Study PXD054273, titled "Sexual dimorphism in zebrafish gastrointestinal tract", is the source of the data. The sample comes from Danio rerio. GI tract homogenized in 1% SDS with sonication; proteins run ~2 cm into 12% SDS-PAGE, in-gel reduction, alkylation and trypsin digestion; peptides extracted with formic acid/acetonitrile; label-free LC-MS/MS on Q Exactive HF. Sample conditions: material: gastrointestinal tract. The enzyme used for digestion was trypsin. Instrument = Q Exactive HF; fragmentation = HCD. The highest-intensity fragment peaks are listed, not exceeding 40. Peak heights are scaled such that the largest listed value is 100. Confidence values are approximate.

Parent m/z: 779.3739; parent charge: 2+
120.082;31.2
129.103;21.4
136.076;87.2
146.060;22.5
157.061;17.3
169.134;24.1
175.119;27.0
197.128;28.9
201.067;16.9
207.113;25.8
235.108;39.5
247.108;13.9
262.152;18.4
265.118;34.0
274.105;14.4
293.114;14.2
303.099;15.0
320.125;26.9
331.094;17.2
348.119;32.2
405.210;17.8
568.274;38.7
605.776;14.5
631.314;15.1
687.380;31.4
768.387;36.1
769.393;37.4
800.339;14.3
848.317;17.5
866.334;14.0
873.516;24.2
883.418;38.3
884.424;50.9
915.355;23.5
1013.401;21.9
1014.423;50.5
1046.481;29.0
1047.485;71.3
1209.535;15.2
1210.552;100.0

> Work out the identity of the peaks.
175.119 (y1 +R), 262.152 (y2 +S), 800.339 (y6), 915.355 (y7 +D), 1014.423 (y8 +V), 1210.552 (y10 +PV), 605.776 (y10²⁺), 235.108 (b2 +AY), 207.113 (a2), 136.076 (imm. Y)

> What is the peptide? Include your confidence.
{"AYLPVVDYNTC[Carbamidomethyl]SR": "almost certain"}

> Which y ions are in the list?
y1, y2, y6, y7, y8 and y10.

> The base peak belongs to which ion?
Ion y10 is the peak at m/z 1210.552: the last 10 residues (PVVDYNTCSR), charge 1+.

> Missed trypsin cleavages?
No, none.

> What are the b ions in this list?
b2.